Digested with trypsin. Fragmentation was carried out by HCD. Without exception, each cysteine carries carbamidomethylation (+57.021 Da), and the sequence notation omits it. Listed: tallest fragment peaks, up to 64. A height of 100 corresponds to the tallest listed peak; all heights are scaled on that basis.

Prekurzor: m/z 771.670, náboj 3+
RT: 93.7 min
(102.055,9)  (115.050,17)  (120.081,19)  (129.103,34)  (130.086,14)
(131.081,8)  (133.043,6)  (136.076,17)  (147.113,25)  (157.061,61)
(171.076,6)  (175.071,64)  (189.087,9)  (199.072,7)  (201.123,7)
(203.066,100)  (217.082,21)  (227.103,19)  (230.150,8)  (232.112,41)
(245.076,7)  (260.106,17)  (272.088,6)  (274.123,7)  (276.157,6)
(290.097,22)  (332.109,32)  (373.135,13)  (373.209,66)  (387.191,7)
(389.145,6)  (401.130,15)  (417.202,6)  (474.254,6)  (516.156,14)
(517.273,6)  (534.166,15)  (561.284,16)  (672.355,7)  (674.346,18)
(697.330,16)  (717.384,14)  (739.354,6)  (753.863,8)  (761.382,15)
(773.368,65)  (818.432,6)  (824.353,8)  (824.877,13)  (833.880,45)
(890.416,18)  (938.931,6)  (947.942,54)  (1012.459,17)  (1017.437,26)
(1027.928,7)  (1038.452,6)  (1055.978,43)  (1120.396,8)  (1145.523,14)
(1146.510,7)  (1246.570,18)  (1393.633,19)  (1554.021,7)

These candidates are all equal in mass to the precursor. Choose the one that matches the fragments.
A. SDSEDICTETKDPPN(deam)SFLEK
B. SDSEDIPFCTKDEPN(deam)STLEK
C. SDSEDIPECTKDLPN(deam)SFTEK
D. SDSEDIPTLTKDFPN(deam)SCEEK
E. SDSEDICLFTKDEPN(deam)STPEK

SDSEDICLFTKDEPN(deam)STPEK, option E.

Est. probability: 0.90
Peak annotations: {"Imm-E": 102.06, "Imm-F": 120.08, "y1-H2O": 129.10, "y1-NH3": 130.09, "Imm-C(cam)": 133.04, "y1": 147.11, "internal ST-H2O": 171.08, "a2": 175.07, "internal ST": 189.09, "internal SE-H2O": 199.07, "b2": 203.07, "internal SE": 217.08, "internal EP": 227.10, "internal TK": 230.15, "internal ED": 245.08, "b3-H2O": 272.09, "internal IC": 274.12, "y2": 276.16, "b3": 290.10, "internal DSE": 332.11, "y3": 373.21, "y7++": 387.19, "internal DIC": 389.15, "b4-H2O": 401.13, "y4": 474.25, "b5-H2O": 516.16, "b5": 534.17, "y5": 561.28, "y12++": 697.33, "y13++": 753.86, "y7": 773.37, "y14-H2O++": 824.88, "y14++": 833.88, "y15++": 890.42, "y16-H2O++": 938.93, "y16++": 947.94, "y17++": 1012.46, "y9": 1017.44, "y18++": 1055.98, "y10": 1145.52, "y11": 1246.57, "y12": 1393.63}